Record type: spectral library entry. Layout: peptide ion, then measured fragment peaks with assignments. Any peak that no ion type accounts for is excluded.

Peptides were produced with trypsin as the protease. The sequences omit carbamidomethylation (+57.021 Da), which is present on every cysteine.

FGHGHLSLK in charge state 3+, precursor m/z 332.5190
[84.08] 22 "imm K-17"
[86.10] 20 "imm L/I"
[110.07] 10 "imm H"
[120.08] 100 "imm F"
[129.10] 20 "y1-18"
[130.09] 15 "y1-17"
[147.11] 18 "y1"
[167.09] 5 "internal GH-28"
[177.10] 4 "a2"
[195.09] 18 "internal GH"
[205.10] 2 "b2"
[252.11] 1 "internal GHG"
[260.20] 4 "y2"
[264.49] 2 "y7^3+"
[268.62] 3 "b5^2+"
[308.17] 2 "internal GHL"
[347.23] 10 "y3"
[359.67] 2 "b7-18^2+"
[368.68] 2 "b7^2+"
[387.23] 1 "y7-18^2+"
[389.17] 3 "internal GHGH"
[396.23] 7 "y7^2+"
[424.74] 9 "y8^2+"
[460.31] 4 "y4"
[536.23] 5 "b5"
[654.39] 7 "y6"
Estimated confidence: 99%

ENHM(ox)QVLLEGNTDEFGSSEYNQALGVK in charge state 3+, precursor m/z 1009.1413
[303.20] 68 "y3"
[416.29] 42 "y4"
[487.32] 36 "y5"
[528.19] 30 "b4"
[656.25] 47 "b5"
[729.43] 26 "y7"
[737.30] 42 "b6-18"
[755.31] 59 "b6"
[850.40] 28 "b7-18"
[868.38] 100 "b7"
[892.49] 51 "y8"
[917.48] 34 "b8-64"
[981.49] 51 "b8"
[1021.53] 51 "y9"
[1110.52] 42 "b9"
[1234.62] 34 "y12-18"
[1235.60] 34 "y12-17"
[1252.62] 93 "y12"
[1362.12] 17 "b24^2+"
[1382.62] 19 "b12"
[1399.69] 51 "y13"
Estimated confidence: 99%

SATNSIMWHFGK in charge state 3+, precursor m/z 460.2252
[110.07] 45 "imm H"
[159.08] 27 "b2"
[351.21] 49 "y3"
[454.22] 100 "prec-18^3+"
[488.26] 18 "y4"
[560.28] 18 "y9^2+"
[610.80] 93 "y10^2+"
[674.35] 55 "y5"
[805.37] 55 "y6"
[918.47] 18 "y7"
[1005.50] 36 "y8"
Estimated confidence: 99%